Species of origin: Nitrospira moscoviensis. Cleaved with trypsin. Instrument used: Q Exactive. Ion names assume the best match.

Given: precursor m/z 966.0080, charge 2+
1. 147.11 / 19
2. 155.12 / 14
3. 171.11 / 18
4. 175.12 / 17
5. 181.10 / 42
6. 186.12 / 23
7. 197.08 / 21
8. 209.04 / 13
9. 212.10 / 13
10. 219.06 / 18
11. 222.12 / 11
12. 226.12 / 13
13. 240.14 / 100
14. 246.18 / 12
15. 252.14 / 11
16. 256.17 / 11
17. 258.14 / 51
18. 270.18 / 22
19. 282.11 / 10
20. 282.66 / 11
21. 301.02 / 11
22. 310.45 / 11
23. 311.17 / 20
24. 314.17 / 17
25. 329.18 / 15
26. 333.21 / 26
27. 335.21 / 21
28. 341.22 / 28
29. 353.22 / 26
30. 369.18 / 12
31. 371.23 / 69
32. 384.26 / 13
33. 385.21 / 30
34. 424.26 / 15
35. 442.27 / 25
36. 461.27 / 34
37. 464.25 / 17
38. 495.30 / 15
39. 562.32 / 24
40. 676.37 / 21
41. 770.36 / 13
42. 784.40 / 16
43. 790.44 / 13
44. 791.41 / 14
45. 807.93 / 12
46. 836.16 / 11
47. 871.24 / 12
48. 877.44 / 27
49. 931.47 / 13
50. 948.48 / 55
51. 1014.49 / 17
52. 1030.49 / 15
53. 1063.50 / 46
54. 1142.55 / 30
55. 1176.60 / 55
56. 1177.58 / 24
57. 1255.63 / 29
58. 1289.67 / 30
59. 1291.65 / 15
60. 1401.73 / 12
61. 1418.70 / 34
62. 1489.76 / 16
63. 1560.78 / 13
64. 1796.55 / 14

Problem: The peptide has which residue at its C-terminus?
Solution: Lysine, written K.

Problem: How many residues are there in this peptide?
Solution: Peptide length = 19 residues.

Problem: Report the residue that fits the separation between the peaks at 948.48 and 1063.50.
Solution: The residue matching the gap of 115.02 is aspartate (D), residue mass 115.03.

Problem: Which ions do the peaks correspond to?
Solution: b2-H2O 240.14; b3 371.23; y12 1176.60; y10 948.48; b2 258.14; y11 1063.50; y5 461.27; y14 1418.70; y13 1289.67; internal-LAAE 385.21; y9 877.44; b3-H2O 353.22; y3 333.21; b4 442.27; y6 562.32; y7 676.37; y1 147.11; internal-AEL 314.17; y15 1489.76; b5-H2O 495.30; b4-H2O 424.26; y10-NH3 931.47; y16 1560.78; y2 246.18

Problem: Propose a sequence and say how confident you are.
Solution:
#1 EKLAAELLDASNNTGASVK (99%)

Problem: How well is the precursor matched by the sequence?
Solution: Error in ppm: +0.4 (calculated m/z 966.0076).

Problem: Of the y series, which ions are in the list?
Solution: y1, y2, y3, y5, y6, y7, y9, y10, y11, y12, y13, y14, y15 and y16.

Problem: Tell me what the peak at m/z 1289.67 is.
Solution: The signal at m/z 1289.67 corresponds to y13, namely the last 13 residues (LLDASNNTGASVK), charge 1+.